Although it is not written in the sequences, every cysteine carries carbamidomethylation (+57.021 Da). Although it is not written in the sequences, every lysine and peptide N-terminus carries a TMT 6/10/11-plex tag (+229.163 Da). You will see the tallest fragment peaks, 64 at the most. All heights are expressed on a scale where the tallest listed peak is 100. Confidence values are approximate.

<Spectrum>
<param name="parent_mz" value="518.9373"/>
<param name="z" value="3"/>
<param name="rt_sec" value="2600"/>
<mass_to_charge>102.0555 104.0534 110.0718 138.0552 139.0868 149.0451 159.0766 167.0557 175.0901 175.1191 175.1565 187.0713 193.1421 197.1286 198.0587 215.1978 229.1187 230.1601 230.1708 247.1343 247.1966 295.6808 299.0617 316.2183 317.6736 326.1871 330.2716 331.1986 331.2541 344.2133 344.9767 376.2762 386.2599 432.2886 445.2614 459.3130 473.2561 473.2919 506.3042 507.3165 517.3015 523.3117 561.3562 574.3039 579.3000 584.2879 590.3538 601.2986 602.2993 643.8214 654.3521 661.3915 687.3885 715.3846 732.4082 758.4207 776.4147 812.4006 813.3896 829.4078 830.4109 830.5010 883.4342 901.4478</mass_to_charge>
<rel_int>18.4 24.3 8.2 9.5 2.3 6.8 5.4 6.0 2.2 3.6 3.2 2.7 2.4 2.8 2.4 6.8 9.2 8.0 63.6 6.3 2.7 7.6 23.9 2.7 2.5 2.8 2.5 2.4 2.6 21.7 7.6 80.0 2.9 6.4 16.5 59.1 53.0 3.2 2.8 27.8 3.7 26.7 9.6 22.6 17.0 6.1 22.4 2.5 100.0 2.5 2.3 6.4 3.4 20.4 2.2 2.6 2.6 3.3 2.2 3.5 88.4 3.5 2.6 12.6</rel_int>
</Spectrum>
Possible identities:
1. NEELDAM[Oxidation]MK | 55%
2. NEELDAMM[Oxidation]K | 45%
Too few site-determining ions to place the modification firmly.
Explained peaks, taking the likeliest candidate: imm E (102.0555); imm M (104.0534); int(DA-CO) (159.0766); int(DA) (187.0713); int(LD) (229.1187); intact tag (230.1708); a1 (316.2183); b1 (344.2133); y1 (376.2762); a2 (445.2614); b2 (473.2561); y2 (507.3165); a3 (574.3039); b3-H2O (584.2879); y3-CH4SO (590.3538); b3 (602.2993); y3 (654.3521); y4-CH4SO (661.3915); a4 (687.3885); b4 (715.3846); y5-CH4SO (776.4147); b5-H2O (812.4006); b5-NH3 (813.3896); b5 (830.4109); b6-H2O (883.4342); b6 (901.4478)

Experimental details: Sample origin: Mus musculus. Sample conditions: material: skeletal muscle. Protein digestion was performed with trypsin. The spectra were recorded on Q Exactive HF.